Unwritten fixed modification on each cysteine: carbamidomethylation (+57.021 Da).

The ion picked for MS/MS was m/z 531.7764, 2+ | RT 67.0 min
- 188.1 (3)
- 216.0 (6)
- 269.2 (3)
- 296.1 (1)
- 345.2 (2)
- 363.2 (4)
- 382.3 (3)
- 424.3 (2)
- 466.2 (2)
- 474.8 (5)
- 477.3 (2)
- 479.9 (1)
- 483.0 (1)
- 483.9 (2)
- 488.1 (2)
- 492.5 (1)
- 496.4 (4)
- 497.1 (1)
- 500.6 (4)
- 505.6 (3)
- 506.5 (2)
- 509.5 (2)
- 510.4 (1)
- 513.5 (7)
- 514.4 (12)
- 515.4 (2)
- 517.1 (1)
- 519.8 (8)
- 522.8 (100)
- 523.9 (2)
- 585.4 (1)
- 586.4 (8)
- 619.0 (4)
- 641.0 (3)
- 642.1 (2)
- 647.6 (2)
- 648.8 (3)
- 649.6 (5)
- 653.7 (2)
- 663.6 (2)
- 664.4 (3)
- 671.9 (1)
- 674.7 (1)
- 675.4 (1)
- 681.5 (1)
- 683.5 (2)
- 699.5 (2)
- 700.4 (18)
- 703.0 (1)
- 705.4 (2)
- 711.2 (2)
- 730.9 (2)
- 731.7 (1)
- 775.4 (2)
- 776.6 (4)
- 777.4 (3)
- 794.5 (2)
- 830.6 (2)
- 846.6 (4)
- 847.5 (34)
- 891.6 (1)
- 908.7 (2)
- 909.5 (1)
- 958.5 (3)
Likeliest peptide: NTFNGFLNK[Label:13C(6)15N(2)]
Probability correct: 99%
Not ruled out: none found
Mods: a heavy SILAC label on K9 | Theoretical neutral mass: 1061.5385 Da | Share of listed intensity explained: 60% | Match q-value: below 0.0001 | From protein: MutT/nudix family protein (NWMN_1571, A0A0H3KGZ4) | Taxon: Staphylococcus aureus
Fragment annotation: 188.1 a2, 216.0 b2, 269.2 y2, 363.2 b3, 382.3 y3, 474.8 y8++, 522.8 parent-H2O++, 586.4 y5, 664.4 b6-NH3, 700.4 y6, 794.5 b7, 847.5 y7

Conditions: The specimen is from Staphylococcus aureus subsp. aureus str. Newman. Proteins were subjected to digestion with trypsin. Fragmentation = CID. Fragments were measured at unit resolution, so match them within 0.5 m/z.